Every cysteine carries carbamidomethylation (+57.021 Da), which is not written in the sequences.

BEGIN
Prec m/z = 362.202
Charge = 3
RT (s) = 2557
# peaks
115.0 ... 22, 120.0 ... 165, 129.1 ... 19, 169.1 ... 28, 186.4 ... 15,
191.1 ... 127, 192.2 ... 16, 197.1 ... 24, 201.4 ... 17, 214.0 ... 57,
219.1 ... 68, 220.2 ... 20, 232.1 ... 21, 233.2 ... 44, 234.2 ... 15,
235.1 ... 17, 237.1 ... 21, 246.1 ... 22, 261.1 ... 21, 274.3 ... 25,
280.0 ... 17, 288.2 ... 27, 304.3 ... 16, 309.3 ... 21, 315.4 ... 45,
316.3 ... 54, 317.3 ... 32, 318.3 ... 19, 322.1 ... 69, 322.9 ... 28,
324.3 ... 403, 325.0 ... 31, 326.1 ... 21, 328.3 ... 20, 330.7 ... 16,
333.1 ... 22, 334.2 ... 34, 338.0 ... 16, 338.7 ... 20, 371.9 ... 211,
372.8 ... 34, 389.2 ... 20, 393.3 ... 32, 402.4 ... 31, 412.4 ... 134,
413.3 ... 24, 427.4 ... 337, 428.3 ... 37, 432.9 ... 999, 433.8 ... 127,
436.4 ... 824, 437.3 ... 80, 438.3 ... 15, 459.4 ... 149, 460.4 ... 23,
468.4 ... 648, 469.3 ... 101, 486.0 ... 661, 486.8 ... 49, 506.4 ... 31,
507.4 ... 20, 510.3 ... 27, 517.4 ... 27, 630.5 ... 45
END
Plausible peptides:
#1 GGVEVHLFAR (confident, 99%)
PTMs: none
Formula: C49H77N15O13
Calculated mass: 1083.5825 Da
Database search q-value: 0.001
Organism: Trypanosoma cruzi
Precursor neutral mass: 1083.584 Da
Residues the ladder does not order: V5-H6, A9-R10
Peak annotations:
m/z 436.4: y7^2
m/z 486.0: y8^2
m/z 324.3: y8^3
m/z 427.4: y7-H2O^2
m/z 371.9: y6^2
m/z 120.0: immonium F
m/z 214.0: b3
m/z 393.3: y3
m/z 506.4: y4
m/z 246.1: y2
m/z 115.0: b2

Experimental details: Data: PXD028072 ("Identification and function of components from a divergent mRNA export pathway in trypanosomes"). Sample source (organism): Trypanosoma cruzi Dm28c. Sample conditions: strain: Dm28c; treatment: pull-down bait TcSub2. Proteolysis was carried out with trypsin. Source instrument: LTQ Orbitrap XL ETD. Fragments were measured at unit resolution, so match them within 0.5 m/z.